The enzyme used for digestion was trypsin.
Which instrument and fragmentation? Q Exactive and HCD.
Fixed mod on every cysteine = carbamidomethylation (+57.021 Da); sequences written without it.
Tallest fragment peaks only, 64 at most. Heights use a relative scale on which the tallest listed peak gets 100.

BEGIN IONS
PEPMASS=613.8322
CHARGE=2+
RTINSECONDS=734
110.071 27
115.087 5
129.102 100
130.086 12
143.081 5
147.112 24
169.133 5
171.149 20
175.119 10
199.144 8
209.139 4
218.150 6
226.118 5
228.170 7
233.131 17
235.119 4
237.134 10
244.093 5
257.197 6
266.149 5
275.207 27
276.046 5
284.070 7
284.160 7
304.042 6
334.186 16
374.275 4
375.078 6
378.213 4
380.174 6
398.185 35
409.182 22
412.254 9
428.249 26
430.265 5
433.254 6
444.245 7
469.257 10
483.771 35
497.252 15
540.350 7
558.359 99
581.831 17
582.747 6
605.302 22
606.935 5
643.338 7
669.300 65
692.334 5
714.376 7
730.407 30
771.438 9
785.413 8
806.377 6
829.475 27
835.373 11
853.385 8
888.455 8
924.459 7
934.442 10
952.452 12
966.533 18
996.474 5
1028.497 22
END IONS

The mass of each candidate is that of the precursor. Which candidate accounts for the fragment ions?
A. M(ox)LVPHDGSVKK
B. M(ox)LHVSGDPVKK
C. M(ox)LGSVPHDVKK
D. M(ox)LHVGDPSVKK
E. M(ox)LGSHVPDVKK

(D)

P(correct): 99%
What each peak is: [(129.102, "y1-H2O"), (558.359, "y5"), (669.300, "b6"), (398.185, "b3"), (483.771, "y9(2+)"), (730.407, "y7"), (829.475, "y8"), (110.071, "imm(H)"), (275.207, "y2"), (147.112, "y1"), (605.302, "b6-CH4SO"), (409.182, "int. HVGD"), (966.533, "y9"), (581.831, "p-CH4SO(2+)"), (233.131, "a2"), (334.186, "b3-CH4SO"), (497.252, "b4"), (130.086, "y1-NH3"), (952.452, "b9"), (835.373, "b8-H2O"), (469.257, "a4"), (934.442, "b9-H2O"), (237.134, "int. HV"), (412.254, "int. PSVK"), (853.385, "b8"), (888.455, "b9-CH4SO"), (540.350, "y5-H2O"), (924.459, "a9"), (228.170, "int. VK"), (284.160, "int. PSV"), (380.174, "b3-H2O"), (433.254, "b4-CH4SO"), (257.197, "y2-H2O"), (266.149, "int. PSV-H2O"), (209.139, "int. HV-CO"), (374.275, "y3")]